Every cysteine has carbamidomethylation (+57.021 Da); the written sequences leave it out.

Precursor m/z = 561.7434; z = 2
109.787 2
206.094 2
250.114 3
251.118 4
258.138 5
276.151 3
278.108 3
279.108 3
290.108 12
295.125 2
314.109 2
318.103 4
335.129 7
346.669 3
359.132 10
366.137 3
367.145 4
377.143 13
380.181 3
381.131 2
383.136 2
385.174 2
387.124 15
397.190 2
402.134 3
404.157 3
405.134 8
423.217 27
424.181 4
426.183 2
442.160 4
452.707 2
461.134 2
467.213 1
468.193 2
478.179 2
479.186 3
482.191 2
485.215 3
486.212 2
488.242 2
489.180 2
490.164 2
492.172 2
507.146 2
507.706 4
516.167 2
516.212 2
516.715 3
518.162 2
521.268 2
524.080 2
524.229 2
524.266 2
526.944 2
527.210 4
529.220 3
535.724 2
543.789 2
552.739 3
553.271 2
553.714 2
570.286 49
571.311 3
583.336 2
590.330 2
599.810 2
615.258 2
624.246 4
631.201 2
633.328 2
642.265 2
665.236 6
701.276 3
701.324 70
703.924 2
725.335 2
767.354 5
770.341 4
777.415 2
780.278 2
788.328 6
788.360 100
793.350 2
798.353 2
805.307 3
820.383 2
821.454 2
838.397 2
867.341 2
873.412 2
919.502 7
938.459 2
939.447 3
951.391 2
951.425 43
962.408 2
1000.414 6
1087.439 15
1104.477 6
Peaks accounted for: 276.151 [y(2)], 423.217 [y(3)], 570.286 [y(4)], 701.324 [y(5)], 788.360 [y(6)], 951.425 [y(7)], 335.129 [b(3)], 258.138 [y(2)-H2O], 553.271 [y(4)-NH3], 770.341 [y(6)-H2O], 467.213 [y(7)-H2O++], 524.229 [y(8)-H2O++], 318.103 [b(3)-NH3], 404.157 [b(4)-H2O], 405.134 [b(4)-NH3], 552.739 [parent-H2O++], 250.114 [int(NY-CO)], 278.108 [int(NY)], 424.181 [int(FFE)], 426.183 [int(MFF)]
Possible sequences:
* GNYSMFFEK	0.99
Calculated monoisotopic mass: 1121.4852 Da | Bonds covered: 6 of 8 | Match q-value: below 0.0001

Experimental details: Peptides were produced with trypsin as the protease.